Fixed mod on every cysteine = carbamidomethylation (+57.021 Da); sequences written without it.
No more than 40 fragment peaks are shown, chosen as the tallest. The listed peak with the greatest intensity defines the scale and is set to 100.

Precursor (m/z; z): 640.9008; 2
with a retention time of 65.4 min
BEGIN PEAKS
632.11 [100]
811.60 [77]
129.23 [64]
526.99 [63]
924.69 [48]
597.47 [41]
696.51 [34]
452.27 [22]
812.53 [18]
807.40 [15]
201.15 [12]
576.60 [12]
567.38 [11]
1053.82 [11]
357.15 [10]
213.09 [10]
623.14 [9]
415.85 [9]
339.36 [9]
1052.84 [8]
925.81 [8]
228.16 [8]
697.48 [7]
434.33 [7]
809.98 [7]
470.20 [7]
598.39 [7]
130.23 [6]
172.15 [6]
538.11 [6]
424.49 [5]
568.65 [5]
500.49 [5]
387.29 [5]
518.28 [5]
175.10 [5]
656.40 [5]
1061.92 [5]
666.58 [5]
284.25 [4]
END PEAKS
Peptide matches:
1. EVKIDVPLIVR - very high, 99%
Modified residues: none; Theoretical neutral mass: 1279.7864 Da; Precursor error: +0.5 ppm; Backbone bonds with an ion: 9 of 10; Protein match: Succinate--CoA ligase [ADP-forming] subunit beta (mtkA, A0A1S1P402); Precursor neutral mass: 1279.787 Da
Marked peaks: {"y(1)": 175.10, "a(2)": 201.15, "b(3)-18": 339.36, "b(3)": 357.15, "y(3)": 387.29, "b(4)-18": 452.27, "y(4)": 500.49, "y(9)^2": 526.99, "b(5)-18": 567.38, "y(10)^2": 576.60, "y(5)": 597.47, "y(5) M+1": 598.39, "parent-18^2": 632.11, "a(6)": 656.40, "b(6)-18": 666.58, "y(6)": 696.51, "y(6) M+1": 697.48, "y(7)": 811.60, "y(7) M+1": 812.53, "y(8)": 924.69, "y(8) M+1": 925.81, "y(9)": 1052.84}

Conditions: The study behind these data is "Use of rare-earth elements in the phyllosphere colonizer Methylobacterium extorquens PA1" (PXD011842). The sample under study is from Methylorubrum extorquens PA1. Sample conditions: strain: PA1; material: bacterial cells. Protein cleavage by trypsin. Recorded with HCD fragmentation (instrument: Orbitrap Fusion). Fragments were measured at unit resolution, so match them within 0.5 m/z.